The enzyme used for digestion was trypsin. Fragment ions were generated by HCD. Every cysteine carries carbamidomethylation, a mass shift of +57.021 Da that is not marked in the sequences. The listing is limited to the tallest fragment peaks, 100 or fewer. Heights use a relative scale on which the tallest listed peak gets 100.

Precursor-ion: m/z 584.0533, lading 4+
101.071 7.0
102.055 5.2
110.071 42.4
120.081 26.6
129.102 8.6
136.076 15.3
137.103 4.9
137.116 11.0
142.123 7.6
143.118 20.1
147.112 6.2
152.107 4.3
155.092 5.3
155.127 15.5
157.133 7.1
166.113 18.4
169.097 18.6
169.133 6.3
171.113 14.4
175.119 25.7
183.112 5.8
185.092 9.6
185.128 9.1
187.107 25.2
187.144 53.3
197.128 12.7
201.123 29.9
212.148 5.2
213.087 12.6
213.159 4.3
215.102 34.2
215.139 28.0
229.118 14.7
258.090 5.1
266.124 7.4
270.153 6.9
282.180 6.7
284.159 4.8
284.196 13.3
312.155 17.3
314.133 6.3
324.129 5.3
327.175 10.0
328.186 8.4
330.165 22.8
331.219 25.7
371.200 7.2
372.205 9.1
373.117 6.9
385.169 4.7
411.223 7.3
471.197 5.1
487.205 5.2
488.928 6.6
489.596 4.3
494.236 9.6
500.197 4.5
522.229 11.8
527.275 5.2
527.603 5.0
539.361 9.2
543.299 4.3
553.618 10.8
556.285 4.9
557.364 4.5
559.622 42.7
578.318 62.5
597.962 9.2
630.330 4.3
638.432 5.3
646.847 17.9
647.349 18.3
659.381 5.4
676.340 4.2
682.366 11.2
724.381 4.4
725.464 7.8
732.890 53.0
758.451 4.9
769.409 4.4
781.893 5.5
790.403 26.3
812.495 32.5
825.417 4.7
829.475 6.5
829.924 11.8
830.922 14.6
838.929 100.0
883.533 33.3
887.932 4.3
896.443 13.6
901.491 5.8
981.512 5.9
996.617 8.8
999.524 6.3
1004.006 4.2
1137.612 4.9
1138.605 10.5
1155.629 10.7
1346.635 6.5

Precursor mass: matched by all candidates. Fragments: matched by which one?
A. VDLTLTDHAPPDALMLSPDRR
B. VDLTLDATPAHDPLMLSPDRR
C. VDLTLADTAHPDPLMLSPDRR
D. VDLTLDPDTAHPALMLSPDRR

D
Match counts for b and y ions: 11 for A, 13 for B, 11 for C and 19 for D.

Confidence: high
Interpreted peaks: 110.071 immonium H; 157.133 int. AL-28; 166.113 y2^2; 169.097 int. PA; 175.119 y1; 183.112 int. LS-18; 185.092 int. SP; 185.128 int. AL; 187.107 a2; 187.144 int. LT-28; 197.128 int. LT-18; 201.123 int. LS; 213.087 int. DP; 215.102 b2; 215.139 int. LT; 229.118 int. DL; 282.180 int. PAL; 312.155 int. DLT-18; 314.133 int. PDT; 328.186 b3; 330.165 int. DLT; 331.219 y2; 385.169 int. PDTA; 411.223 b4-18; 488.928 y13^3; 522.229 int. PDTAH; 527.275 y14^3; 543.299 y4; 559.622 y15^3; 578.318 y10^2; 597.962 y16^3; 630.330 y5; 646.847 y11^2; 647.349 y11^2 isotope; 682.366 y12^2; 724.381 y13-17^2; 732.890 y13^2; 781.893 y14-17^2; 790.403 y14^2; 829.924 y15-18^2; 838.929 y15^2; 887.932 y16-17^2; 896.443 y16^2; 1137.612 y10-18; 1138.605 y10-17; 1155.629 y10